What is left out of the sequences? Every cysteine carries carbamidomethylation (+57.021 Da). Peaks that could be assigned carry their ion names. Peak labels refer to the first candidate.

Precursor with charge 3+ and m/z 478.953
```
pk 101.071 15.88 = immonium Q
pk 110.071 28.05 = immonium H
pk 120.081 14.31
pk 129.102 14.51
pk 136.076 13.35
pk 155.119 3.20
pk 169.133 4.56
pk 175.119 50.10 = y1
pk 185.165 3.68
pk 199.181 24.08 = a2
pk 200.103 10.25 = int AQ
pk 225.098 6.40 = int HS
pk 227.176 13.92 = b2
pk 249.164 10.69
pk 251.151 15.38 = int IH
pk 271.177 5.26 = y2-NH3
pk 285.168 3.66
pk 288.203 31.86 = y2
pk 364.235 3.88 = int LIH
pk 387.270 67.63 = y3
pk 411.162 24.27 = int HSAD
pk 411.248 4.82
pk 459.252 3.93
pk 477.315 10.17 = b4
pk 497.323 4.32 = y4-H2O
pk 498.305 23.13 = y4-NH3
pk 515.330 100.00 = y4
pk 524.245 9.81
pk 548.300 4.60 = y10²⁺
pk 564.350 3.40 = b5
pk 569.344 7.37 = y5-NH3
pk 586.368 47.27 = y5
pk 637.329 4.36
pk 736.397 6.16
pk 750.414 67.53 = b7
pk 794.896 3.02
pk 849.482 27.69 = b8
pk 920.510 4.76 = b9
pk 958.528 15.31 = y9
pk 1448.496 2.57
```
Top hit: LLIHSADVAQVIR
Posterior probability: 99%
Molecular formula: C64H111N19O18; Monoisotopic mass: 1433.8354 Da; Matched intensity: 86%; Organism: Nitrososphaera viennensis; Measured neutral mass: 1433.837 Da; Residues whose order the peaks leave open: A6-D7

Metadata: The sample was sourced from Nitrososphaera viennensis EN76. Sample conditions: strain: EN76; material: cells; treatment: copper limitation (TETA chelator); time: 13 days; extract: TRIzol protein extract. Proteolysis was carried out with trypsin. The mass spectrometer was Q Exactive Plus. Processing: isotope clusters collapsed and converted to charge 1; other peaks left as measured.